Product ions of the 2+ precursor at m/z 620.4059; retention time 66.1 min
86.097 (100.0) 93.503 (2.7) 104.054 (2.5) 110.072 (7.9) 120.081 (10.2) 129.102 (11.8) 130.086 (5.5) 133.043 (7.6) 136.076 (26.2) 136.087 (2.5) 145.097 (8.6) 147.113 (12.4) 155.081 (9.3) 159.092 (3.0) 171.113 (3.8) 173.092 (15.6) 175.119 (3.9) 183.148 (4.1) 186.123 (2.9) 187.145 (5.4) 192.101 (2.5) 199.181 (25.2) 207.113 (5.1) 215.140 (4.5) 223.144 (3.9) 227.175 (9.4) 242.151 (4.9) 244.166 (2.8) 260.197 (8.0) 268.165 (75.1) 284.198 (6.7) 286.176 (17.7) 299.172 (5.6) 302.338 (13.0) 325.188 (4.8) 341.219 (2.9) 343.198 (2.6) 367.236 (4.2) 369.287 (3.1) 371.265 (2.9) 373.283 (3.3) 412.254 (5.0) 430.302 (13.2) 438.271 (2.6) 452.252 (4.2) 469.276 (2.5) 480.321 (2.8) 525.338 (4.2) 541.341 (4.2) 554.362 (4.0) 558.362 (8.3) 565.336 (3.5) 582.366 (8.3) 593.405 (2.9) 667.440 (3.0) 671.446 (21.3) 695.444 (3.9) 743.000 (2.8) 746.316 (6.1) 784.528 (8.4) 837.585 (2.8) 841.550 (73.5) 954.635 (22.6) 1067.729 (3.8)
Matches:
- ATLIGILQGLIK | 0.99
Monoisotopic mass: 1238.7962 Da
Precursor error: +0.8 ppm
Backbone bonds with an ion: 10 of 11
Observed mass: 1238.797 Da
Fragment ions:
* 86.097 = immonium L/I
* 129.102 = y1-18
* 130.086 = y1-17
* 145.097 = a2
* 147.113 = y1
* 155.081 = b2-18
* 171.113 = int(IG)
* 173.092 = b2
* 187.145 = int(TL-28)
* 199.181 = int(LI-28)
* 215.140 = int(TL)
* 227.175 = int(LI)
* 242.151 = int(LQ)
* 260.197 = y2
* 268.165 = b3-18
* 284.198 = int(LIG)
* 286.176 = b3
* 299.172 = int(LQG)
* 373.283 = y3
* 412.254 = int(GILQ)
* 430.302 = y4
* 438.271 = b5-18
* 541.341 = y5-17
* 558.362 = y5
* 671.446 = y6
* 784.528 = y7
* 841.550 = y8
* 954.635 = y9
* 1067.729 = y10

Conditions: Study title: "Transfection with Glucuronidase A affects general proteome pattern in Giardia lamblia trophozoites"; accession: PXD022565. Taxonomy: Giardia duodenalis assemblage B. The sample: strain: WBC6; material: trophozoites; genotype: wild type (untransfected); medium: modified TYI-S-33. Enzymatic digestion was performed using trypsin. Run on Q Exactive HF, fragmented with HCD.